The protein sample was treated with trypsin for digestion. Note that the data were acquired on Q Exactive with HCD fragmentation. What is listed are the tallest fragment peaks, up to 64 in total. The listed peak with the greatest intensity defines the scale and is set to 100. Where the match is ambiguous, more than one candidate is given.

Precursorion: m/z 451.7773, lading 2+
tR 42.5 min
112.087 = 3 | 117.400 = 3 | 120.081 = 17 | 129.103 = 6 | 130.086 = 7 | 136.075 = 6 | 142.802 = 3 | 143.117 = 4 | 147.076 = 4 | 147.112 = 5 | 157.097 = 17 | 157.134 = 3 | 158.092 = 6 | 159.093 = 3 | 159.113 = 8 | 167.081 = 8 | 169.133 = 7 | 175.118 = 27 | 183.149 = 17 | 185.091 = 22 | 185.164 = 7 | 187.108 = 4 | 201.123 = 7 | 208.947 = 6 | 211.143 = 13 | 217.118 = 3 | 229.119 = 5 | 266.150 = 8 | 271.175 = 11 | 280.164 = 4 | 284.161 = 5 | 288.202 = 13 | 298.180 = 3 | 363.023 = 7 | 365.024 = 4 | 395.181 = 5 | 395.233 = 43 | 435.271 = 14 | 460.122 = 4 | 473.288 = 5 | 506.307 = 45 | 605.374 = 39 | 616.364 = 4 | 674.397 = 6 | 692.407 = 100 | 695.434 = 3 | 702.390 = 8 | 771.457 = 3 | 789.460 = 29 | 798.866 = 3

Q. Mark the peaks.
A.
175.118,y1 +R
288.202,y2 +I
435.271,y3 +F
506.307,y4 +A
605.374,y5 +V
692.407,y6 +S
789.460,y7 +P
395.233,y7²⁺
211.143,b2 +LP
158.092,y1-NH3
271.175,y2-NH3
674.397,y6-H2O
280.164,b3-H2O
183.149,a2
157.097,int. PS-CO
159.113,int. SV-CO
167.081,int. PS-H2O
185.091,int. PS
187.108,int. SV
266.150,int. PSV-H2O
284.161,int. PSV
112.087,imm. R-NH3
120.081,imm. F

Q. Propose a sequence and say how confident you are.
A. LPSVAFIR
Confidence in the match: almost certain, 99%
Runners-up: none close

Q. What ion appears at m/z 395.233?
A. The annotation at m/z 395.233 is y7²⁺, which stands for the last 7 residues (PSVAFIR), charge 2+.

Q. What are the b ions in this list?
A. b2.

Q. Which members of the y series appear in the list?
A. y1, y2, y3, y4, y5, y6 and y7.

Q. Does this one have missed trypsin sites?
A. No.